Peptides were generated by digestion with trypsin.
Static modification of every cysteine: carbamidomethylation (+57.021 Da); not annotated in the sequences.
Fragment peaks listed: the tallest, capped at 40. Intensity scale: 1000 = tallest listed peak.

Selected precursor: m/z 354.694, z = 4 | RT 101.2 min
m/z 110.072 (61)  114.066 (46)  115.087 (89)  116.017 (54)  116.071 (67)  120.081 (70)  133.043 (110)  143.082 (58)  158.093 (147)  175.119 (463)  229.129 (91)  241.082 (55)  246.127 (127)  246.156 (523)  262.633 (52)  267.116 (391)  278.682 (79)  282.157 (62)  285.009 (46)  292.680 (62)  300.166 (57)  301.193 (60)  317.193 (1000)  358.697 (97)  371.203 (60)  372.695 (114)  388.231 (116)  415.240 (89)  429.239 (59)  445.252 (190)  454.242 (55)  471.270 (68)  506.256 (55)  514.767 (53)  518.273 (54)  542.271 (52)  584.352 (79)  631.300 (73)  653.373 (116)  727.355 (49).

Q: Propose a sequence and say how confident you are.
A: KRGEICINGAAAR, probability 0.99

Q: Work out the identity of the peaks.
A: 115.087 internal AA-CO, 133.043 imm. C(cam), 143.082 internal AA, 158.093 y1-NH3, 175.119 y1, 229.129 y2-NH3, 246.156 y2, 292.680 b5++, 300.166 y3-NH3, 317.193 y3, 371.203 y4-NH3, 372.695 b6++, 388.231 y4, 429.239 b7++, 445.252 y5, 454.242 b4-NH3, 471.270 b4, 506.256 b9-NH3++, 514.767 b9++, 542.271 y6-NH3, 584.352 b5, 727.355 b6-NH3

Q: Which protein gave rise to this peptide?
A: Aspartate 1-decarboxylase (panD, A0A7K1NZQ8, Helicobacter pylori), residues 64 to 76.

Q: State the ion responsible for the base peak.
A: Peak m/z 317.193 -> y3: the last 3 residues (AAR), charge 1+.

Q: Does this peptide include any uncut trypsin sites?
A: 2 missed: after K1 and R2.